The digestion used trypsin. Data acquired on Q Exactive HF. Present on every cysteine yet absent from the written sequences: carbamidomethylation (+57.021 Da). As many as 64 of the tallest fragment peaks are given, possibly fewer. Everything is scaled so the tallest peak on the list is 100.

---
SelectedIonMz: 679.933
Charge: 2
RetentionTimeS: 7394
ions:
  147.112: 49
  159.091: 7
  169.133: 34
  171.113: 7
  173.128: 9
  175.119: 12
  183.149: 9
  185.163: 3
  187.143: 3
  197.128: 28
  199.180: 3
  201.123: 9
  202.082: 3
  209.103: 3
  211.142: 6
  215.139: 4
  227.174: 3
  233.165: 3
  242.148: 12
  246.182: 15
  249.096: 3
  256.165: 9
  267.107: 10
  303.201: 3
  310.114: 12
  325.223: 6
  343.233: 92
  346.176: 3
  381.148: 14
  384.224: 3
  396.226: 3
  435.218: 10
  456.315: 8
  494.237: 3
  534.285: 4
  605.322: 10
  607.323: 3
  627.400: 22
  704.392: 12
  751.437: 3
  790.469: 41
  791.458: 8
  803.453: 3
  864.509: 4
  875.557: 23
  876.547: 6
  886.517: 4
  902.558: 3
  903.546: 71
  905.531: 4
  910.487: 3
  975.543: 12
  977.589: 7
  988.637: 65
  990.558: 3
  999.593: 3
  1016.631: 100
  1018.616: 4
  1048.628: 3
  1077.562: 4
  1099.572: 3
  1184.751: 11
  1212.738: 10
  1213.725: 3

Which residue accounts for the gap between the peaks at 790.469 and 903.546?
With a residue mass of 113.084, leucine or isoleucine (L/I) matches the gap of 113.077.

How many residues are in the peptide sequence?
The peptide is 11 residues long.

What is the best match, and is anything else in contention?
RMILIYLLPVK
Est. probability: 99%

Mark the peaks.
147.112 = y1, 169.133 = int(PV-CO), 183.149 = int(LP-CO), 197.128 = int(PV), 199.180 = int(IL-CO), 211.142 = int(LP), 227.174 = int(IL), 246.182 = y2, 325.223 = y3-H2O, 343.233 = y3, 456.315 = y4, 627.400 = b5, 790.469 = b6, 875.557 = a7, 886.517 = b7-NH3, 903.546 = b7, 988.637 = a8, 1016.631 = b8

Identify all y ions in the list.
y1, y2, y3 and y4.

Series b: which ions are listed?
b5, b6, b7 and b8.

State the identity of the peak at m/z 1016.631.
m/z 1016.631 corresponds to b8, i.e. the first 8 residues (RMILIYLL), charge 1+.